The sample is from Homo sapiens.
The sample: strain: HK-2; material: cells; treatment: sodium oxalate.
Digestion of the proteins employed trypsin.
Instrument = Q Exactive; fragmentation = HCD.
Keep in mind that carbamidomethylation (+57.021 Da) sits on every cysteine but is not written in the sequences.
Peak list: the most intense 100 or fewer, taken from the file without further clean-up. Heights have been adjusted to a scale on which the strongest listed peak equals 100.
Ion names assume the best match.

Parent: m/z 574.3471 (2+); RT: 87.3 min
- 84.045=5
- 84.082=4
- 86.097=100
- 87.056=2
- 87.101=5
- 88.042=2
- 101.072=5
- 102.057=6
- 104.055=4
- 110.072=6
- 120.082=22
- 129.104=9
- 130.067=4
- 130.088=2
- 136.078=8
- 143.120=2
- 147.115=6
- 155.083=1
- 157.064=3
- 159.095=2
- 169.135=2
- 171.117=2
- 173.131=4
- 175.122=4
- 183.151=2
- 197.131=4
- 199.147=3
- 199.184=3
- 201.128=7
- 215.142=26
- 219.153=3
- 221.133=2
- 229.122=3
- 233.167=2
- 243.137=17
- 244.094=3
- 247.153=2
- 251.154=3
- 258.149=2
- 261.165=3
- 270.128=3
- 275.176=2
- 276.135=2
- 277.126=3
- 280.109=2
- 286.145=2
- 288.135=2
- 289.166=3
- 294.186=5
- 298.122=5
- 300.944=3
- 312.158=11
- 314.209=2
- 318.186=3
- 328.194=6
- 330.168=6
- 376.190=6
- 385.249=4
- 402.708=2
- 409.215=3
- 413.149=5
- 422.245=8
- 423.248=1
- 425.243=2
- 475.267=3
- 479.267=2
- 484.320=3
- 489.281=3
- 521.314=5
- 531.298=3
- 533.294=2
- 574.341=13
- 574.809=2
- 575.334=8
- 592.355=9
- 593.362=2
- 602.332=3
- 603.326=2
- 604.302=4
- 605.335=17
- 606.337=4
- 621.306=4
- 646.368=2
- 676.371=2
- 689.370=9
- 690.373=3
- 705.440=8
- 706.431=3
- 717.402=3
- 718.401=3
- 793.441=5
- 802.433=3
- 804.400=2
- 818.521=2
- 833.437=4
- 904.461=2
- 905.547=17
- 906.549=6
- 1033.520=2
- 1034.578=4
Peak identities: y1+ 147.115; y2+ 275.176; y3+ 422.245; y4+ 521.314; y5+ 592.355; y6+ 705.440; y7+ 818.521; y8+ 905.547; b2+ 243.137; b3+ 330.168; y1-H2O+ 129.104; y1-NH3+ 130.088; y2-NH3+ 258.149; b3-H2O+ 312.158; b4-H2O+ 425.243; a2+ 215.142; internal-AV-CO 143.120; internal-AV 171.117; internal-SL-CO 173.131; internal-SL 201.128; internal-FQ 276.135; internal-SLI 314.209; internal-AVF 318.186; internal-SLIA 385.249; E-H2O immonium 84.045; K-NH3 immonium 84.082; L/I immonium 86.097; Q immonium 101.072; E immonium 102.057; F immonium 120.082; L/I immonium M+1 87.101; y3+ M+1 423.248; y5+ M+1 593.362; y8+ M+1 906.549
ID: IESLIAVFQK, probability 0.99
Mods: none | Calculated monoisotopic mass: 1146.6649 Da | Mass error: +12.9 ppm | Explained intensity: 57% | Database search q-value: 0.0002 | Organism: Homo sapiens